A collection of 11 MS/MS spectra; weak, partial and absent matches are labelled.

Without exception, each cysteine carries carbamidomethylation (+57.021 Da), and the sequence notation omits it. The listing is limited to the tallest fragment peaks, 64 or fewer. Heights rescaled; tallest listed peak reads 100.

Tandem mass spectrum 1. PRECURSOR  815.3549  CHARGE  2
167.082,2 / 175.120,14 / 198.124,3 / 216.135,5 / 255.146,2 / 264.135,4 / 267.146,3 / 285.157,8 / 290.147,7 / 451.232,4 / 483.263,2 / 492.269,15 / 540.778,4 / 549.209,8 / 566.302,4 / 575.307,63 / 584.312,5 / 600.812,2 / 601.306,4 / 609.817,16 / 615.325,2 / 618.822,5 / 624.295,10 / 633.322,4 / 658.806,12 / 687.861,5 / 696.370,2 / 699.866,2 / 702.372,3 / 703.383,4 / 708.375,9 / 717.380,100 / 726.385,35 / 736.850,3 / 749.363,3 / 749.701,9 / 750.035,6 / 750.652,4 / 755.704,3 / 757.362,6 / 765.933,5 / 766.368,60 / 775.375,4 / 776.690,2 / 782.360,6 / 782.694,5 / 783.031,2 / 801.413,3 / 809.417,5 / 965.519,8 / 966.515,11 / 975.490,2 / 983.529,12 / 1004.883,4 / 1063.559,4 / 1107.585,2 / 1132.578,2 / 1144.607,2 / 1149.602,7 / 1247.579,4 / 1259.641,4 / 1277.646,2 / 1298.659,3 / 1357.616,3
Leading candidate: SKS(ph)PS(ph)PPRLTEDR, probability 0.90 or S(ph)KSPS(ph)PPRLTEDR, probability 0.05
The site of the modification is ambiguous.
Assignments (best match):
m/z 175.120: y(1)+
m/z 198.124: b(2)-H2O+
m/z 216.135: b(2)+
m/z 285.157: b(3)-H3PO4+
m/z 290.147: y(2)+
m/z 483.263: y(8)-H2O++
m/z 492.269: y(8)++
m/z 549.209: b(5)-H3PO4+
m/z 575.307: y(10)-H3PO4++
m/z 624.295: y(10)++
m/z 633.322: y(5)+
m/z 658.806: y(11)-H3PO4++
m/z 766.368: p-H3PO4++
m/z 965.519: y(8)-H2O+
m/z 983.529: y(8)+
m/z 1149.602: y(10)-H3PO4+
m/z 1247.579: y(10)+
m/z 1357.616: b(12)-H3PO4+

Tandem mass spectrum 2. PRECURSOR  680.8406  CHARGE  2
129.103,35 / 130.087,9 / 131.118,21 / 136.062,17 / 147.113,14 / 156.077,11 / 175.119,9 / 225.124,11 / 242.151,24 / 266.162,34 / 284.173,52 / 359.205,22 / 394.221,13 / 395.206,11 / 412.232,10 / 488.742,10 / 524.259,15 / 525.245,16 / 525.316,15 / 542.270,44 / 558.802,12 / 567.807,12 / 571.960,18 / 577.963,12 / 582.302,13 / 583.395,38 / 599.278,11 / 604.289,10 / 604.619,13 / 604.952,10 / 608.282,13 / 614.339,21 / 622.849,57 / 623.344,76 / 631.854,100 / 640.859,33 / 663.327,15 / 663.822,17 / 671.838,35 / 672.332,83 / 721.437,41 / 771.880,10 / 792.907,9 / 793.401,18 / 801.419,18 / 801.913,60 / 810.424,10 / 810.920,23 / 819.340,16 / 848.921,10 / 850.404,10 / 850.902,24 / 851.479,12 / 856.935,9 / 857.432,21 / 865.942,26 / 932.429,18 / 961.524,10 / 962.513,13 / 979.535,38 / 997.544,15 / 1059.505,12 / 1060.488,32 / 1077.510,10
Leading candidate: QTRSS(ph)PVLQHK, probability 0.85 or QTRS(ph)SPVLQHK, probability 0.10
The site of the modification is ambiguous.
Assignments (best match):
m/z 129.103: y(1)-H2O+
m/z 130.087: y(1)-NH3+
m/z 147.113: y(1)+
m/z 242.151: int(LQ)
m/z 266.162: y(2)-H2O+
m/z 284.173: y(2)+
m/z 394.221: y(3)-H2O+
m/z 395.206: y(3)-NH3+
m/z 412.232: y(3)+
m/z 525.316: y(4)+
m/z 542.270: b(5)-H3PO4+
m/z 558.802: b(10)-H3PO4++
m/z 599.278: b(10)-NH3++
m/z 631.854: p-H3PO4++
m/z 671.838: p-H2O++
m/z 672.332: p-NH3++
m/z 721.437: y(6)+
m/z 819.340: b(7)-NH3+
m/z 851.479: b(8)-H3PO4+
m/z 932.429: b(8)-NH3+
m/z 979.535: b(9)-H3PO4+
m/z 1059.505: b(9)-H2O+
m/z 1060.488: b(9)-NH3+
m/z 1077.510: b(9)+

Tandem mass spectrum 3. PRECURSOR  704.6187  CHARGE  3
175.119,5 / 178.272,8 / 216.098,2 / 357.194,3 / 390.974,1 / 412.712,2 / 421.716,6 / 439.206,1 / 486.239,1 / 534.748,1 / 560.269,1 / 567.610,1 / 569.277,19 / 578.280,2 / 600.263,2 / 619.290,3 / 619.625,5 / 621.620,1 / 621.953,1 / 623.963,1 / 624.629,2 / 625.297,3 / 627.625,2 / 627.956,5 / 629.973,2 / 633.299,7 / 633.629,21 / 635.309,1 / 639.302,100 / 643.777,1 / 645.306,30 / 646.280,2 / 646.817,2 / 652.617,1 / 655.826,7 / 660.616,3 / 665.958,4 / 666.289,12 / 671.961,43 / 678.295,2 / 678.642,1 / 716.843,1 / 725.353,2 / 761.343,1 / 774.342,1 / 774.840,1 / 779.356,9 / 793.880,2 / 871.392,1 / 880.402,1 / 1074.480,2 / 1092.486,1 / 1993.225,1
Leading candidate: no reliable match

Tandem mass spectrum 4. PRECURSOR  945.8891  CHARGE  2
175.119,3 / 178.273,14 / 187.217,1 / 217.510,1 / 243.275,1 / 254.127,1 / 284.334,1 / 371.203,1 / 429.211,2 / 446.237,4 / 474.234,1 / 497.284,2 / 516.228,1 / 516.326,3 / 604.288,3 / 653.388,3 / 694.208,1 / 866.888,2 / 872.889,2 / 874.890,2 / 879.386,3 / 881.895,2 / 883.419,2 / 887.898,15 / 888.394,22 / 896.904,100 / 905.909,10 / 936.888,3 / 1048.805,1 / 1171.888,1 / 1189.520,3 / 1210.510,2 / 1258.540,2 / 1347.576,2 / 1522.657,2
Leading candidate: unidentified

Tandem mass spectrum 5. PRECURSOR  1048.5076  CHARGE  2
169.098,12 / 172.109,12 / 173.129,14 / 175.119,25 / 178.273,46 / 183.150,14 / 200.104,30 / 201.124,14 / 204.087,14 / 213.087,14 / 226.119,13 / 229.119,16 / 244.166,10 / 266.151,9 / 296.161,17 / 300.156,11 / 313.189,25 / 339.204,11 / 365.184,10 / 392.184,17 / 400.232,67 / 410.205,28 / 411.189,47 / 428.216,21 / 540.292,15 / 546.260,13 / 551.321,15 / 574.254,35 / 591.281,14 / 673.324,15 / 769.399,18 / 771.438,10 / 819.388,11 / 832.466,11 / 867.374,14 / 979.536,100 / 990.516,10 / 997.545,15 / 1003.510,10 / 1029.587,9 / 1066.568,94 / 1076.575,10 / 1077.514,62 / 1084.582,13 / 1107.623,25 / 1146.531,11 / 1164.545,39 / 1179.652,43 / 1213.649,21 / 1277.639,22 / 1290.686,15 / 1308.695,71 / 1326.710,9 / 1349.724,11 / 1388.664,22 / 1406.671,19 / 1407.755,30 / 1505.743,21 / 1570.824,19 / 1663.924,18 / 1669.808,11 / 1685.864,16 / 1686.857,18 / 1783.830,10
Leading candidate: QALDYVELSPLTQAS(ph)PQR, probability 0.99
Assignments:
m/z 172.109: a(2)+
m/z 173.129: int(LS-CO)
m/z 175.119: y(1)+
m/z 200.104: b(2)+
m/z 201.124: int(LS)
m/z 226.119: int(PQ)
m/z 229.119: int(LD)
m/z 296.161: b(3)-NH3+
m/z 300.156: int(ALD)
m/z 313.189: b(3)+
m/z 392.184: int(LDY)
m/z 400.232: y(3)+
m/z 410.205: b(4)-H2O+
m/z 411.189: b(4)-NH3+
m/z 428.216: b(4)+
m/z 540.292: y(5)-H3PO4+
m/z 574.254: b(5)-NH3+
m/z 591.281: b(5)+
m/z 673.324: b(6)-NH3+
m/z 769.399: y(7)-H3PO4+
m/z 819.388: b(7)+
m/z 867.374: y(7)+
m/z 979.536: y(9)-H3PO4+
m/z 1066.568: y(10)-H3PO4+
m/z 1077.514: y(9)+
m/z 1146.531: y(10)-H2O+
m/z 1164.545: y(10)+
m/z 1179.652: y(11)-H3PO4+
m/z 1277.639: y(11)+
m/z 1308.695: y(12)-H3PO4+
m/z 1388.664: y(12)-H2O+
m/z 1406.671: y(12)+
m/z 1407.755: y(13)-H3PO4+
m/z 1505.743: y(13)+
m/z 1570.824: y(14)-H3PO4+
m/z 1685.864: y(15)-H3PO4+
m/z 1686.857: y(15)-H3PO4+ M+1
m/z 1783.830: y(15)+

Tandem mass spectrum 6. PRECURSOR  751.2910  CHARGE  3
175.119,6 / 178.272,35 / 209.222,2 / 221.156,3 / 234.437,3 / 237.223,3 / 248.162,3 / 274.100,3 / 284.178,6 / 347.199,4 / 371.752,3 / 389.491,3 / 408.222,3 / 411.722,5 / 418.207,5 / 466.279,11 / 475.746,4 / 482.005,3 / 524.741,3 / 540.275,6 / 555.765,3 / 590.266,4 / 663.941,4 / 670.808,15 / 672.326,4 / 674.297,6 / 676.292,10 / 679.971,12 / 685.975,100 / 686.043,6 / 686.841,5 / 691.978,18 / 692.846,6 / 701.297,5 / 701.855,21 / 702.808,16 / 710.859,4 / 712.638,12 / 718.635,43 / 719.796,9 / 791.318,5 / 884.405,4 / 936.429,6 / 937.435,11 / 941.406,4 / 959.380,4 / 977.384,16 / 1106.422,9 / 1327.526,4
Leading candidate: no peptide assigned

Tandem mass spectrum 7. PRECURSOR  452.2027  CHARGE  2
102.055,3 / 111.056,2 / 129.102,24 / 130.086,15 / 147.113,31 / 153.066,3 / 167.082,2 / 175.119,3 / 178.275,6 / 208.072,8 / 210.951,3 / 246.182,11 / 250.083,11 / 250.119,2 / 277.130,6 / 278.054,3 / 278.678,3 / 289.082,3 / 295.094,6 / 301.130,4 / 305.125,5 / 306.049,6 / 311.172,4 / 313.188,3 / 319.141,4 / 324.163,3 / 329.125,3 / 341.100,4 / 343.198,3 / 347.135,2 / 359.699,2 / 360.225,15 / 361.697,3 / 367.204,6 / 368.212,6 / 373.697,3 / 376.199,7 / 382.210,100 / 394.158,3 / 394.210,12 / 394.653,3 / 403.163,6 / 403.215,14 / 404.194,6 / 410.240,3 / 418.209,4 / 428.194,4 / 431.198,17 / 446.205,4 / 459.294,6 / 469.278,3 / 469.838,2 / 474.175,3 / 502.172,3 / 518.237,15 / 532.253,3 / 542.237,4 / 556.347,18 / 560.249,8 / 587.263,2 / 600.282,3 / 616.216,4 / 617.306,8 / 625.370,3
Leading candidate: QYT(ph)ANVK, probability 0.95
Assignments:
m/z 129.102: y(1)-H2O+
m/z 130.086: y(1)-NH3+
m/z 147.113: y(1)+
m/z 246.182: y(2)+
m/z 343.198: y(3)-NH3+
m/z 360.225: y(3)+
m/z 403.215: p-H3PO4++
m/z 446.205: b(4)-H3PO4+
m/z 560.249: b(5)-H3PO4+

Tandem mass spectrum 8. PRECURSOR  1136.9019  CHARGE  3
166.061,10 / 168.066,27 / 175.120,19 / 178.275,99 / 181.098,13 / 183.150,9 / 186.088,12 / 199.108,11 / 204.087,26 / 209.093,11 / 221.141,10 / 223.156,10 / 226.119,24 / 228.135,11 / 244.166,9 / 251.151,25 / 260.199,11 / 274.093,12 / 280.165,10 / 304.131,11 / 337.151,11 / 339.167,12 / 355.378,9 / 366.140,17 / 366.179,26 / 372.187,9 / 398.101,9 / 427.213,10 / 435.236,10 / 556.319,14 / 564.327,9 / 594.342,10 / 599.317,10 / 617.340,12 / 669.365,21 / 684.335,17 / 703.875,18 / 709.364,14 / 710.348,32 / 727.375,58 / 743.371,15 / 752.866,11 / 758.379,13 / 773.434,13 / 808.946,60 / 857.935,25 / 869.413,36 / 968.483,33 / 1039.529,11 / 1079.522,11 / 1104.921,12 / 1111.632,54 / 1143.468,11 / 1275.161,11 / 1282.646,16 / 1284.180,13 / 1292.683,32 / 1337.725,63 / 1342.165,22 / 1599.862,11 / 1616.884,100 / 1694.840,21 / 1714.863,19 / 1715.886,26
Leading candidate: none found

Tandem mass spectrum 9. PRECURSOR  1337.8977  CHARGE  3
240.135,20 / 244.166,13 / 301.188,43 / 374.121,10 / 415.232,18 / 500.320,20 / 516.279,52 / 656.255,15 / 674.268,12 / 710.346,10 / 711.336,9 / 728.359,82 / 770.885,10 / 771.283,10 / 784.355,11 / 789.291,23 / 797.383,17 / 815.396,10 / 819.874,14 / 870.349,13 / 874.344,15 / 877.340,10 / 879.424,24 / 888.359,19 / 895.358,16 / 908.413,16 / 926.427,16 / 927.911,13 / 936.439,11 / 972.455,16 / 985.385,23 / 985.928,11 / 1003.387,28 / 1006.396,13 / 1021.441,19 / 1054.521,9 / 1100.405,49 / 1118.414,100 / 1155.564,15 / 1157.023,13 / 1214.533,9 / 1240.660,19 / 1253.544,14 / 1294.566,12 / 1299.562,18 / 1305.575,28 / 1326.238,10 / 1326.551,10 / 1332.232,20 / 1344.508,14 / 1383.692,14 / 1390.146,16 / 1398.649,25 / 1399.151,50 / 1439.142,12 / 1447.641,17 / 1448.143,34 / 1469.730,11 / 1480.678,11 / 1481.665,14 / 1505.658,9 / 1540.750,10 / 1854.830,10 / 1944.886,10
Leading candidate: EDEKGDDVDDPENQNSALADTDASGGLTKES(ph)PDTNGPK, probability 0.99
Assignments:
m/z 244.166: y(2)+
m/z 301.188: y(3)+
m/z 374.121: b(3)+
m/z 415.232: y(4)+
m/z 516.279: y(5)+
m/z 656.255: b(6)-H2O+
m/z 674.268: b(6)+
m/z 710.346: y(7)-H2O+
m/z 711.336: y(7)-NH3+
m/z 728.359: y(7)+
m/z 770.885: y(16)-H3PO4++
m/z 771.283: b(7)-H2O+
m/z 784.355: y(15)++
m/z 789.291: b(7)+
m/z 797.383: y(8)-H3PO4+
m/z 819.874: y(16)++
m/z 870.349: b(8)-H2O+
m/z 877.340: y(8)-H2O+
m/z 888.359: b(8)+
m/z 895.358: y(8)+
m/z 926.427: y(9)-H3PO4+
m/z 927.911: y(18)++
m/z 936.439: y(19)-H3PO4++
m/z 1003.387: b(9)+
m/z 1006.396: y(9)-H2O+
m/z 1054.521: y(10)-H3PO4+
m/z 1100.405: b(10)-H2O+
m/z 1118.414: b(10)+
m/z 1155.564: y(11)-H3PO4+
m/z 1253.544: y(11)+
m/z 1332.232: p-NH3+++
m/z 1344.508: b(12)+
m/z 1398.649: y(28)-H3PO4++
m/z 1399.151: y(28)-H3PO4++ M+1
m/z 1447.641: y(28)++
m/z 1448.143: y(28)++ M+1
m/z 1469.730: y(15)-H3PO4+
m/z 1480.678: y(14)+
m/z 1481.665: y(14)+ M+1
m/z 1854.830: y(18)+

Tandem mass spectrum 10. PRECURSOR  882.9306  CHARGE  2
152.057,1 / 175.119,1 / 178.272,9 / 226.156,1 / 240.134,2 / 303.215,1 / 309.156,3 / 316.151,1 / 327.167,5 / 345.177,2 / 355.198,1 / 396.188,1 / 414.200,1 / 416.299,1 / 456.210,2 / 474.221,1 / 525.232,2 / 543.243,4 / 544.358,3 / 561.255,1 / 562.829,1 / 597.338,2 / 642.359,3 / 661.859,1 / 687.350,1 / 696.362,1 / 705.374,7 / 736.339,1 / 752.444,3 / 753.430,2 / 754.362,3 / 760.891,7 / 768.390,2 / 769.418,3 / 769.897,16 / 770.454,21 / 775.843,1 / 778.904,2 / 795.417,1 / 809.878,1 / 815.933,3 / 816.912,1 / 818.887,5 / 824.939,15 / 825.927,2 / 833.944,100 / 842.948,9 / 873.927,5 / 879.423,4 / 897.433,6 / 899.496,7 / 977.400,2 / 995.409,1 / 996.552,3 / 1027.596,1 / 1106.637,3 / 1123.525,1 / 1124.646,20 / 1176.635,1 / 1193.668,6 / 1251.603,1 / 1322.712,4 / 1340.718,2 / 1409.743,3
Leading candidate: (ac)-SKSES(ph)PKEPEQLRK, probability 0.99
Assignments:
m/z 226.156: int(PK)
m/z 240.134: b(2)-H2O+
m/z 303.215: y(2)+
m/z 327.167: b(3)-H2O+
m/z 345.177: b(3)+
m/z 355.198: int(PKE)
m/z 416.299: y(3)+
m/z 456.210: b(4)-H2O+
m/z 474.221: b(4)+
m/z 543.243: b(5)-H3PO4+
m/z 544.358: y(4)+
m/z 562.829: y(9)++
m/z 597.338: y(10)-H3PO4++
m/z 661.859: y(11)-H3PO4++
m/z 705.374: y(12)-H3PO4++
m/z 752.444: y(6)-H2O+
m/z 753.430: y(6)-NH3+
m/z 754.362: y(12)++
m/z 760.891: b(13)-H3PO4++
m/z 768.390: b(7)-H3PO4+
m/z 769.418: y(13)-H3PO4++
m/z 770.454: y(6)+
m/z 809.878: b(13)++
m/z 833.944: p-H3PO4++
m/z 873.927: p-H2O++
m/z 897.433: b(8)-H3PO4+
m/z 899.496: y(7)+
m/z 977.400: b(8)-H2O+
m/z 995.409: b(8)+
m/z 1027.596: y(8)+
m/z 1106.637: y(9)-H2O+
m/z 1123.525: b(10)-H3PO4+
m/z 1124.646: y(9)+
m/z 1193.668: y(10)-H3PO4+
m/z 1322.712: y(11)-H3PO4+
m/z 1409.743: y(12)-H3PO4+

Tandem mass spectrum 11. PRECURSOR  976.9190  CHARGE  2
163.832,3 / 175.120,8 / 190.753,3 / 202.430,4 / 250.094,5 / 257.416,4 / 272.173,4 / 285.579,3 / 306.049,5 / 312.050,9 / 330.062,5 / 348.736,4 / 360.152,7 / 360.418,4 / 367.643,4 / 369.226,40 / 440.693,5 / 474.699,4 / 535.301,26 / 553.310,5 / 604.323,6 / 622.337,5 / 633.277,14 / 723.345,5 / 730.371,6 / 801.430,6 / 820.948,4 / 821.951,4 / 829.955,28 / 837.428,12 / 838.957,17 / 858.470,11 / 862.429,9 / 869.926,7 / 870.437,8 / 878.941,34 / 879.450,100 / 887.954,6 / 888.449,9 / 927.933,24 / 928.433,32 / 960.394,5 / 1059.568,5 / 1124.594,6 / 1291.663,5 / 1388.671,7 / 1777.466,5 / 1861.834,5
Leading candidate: no confident match

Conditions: The study's record names Saccharomyces cerevisiae and Homo sapiens. Acquisition instrument: Orbitrap Fusion Lumos.